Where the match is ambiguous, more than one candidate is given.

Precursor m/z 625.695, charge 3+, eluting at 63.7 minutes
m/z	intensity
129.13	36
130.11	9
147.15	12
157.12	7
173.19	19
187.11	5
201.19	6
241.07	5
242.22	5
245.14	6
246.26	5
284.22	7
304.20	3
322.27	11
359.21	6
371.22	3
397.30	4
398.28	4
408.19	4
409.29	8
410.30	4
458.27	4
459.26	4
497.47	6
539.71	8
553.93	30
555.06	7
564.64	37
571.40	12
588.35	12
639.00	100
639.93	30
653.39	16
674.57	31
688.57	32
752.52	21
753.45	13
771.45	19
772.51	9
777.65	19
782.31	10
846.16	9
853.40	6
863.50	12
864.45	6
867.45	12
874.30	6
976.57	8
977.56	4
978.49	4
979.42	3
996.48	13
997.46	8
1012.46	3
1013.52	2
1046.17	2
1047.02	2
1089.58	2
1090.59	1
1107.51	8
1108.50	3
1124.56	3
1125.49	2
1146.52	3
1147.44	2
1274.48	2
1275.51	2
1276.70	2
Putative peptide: LAHGLLEELKTVLSSHK
Probability: 0.99
Mods: none; Theoretical neutral mass: 1874.0625 Da; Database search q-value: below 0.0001; Protein match: Stalled ribosome sensor GCN1 (GCN1, Q92616); Location: 600-616; Species: Homo sapiens; Residues the ladder does not order: L1-A2, G4-E8, T11-L13
Marked peaks: {"y1 +K": 147.15, "y2 +H": 284.22, "y3 +S": 371.22, "y4 +S": 458.27, "y7 +TVL": 771.45, "y14²⁺": 777.65, "y15²⁺ +H": 846.16, "y15³⁺": 564.64, "b3 +LAH": 322.27, "b8": 863.50, "b9 +L": 976.57, "y1-H2O": 129.13, "b3-H2O": 304.20, "a2": 157.12, "y5 or y10²⁺": 571.40, "y16³⁺ or b6-NH3": 588.35, "y7 iso1": 772.51, "b8 iso1": 864.45, "b9 iso1": 977.56}

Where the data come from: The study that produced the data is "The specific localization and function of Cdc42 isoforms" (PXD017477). The sample under study is from Homo sapiens. Recorded for this sample: strain: HEK; material: cell lysate; extract: GFP-Trap immunoprecipitation, on-bead trypsin/LysC digest; time: 2 days after transfection. The protease here was trypsin. Instrument and fragmentation method: Orbitrap Fusion, HCD. Expect fragment mass errors of up to 0.5 m/z.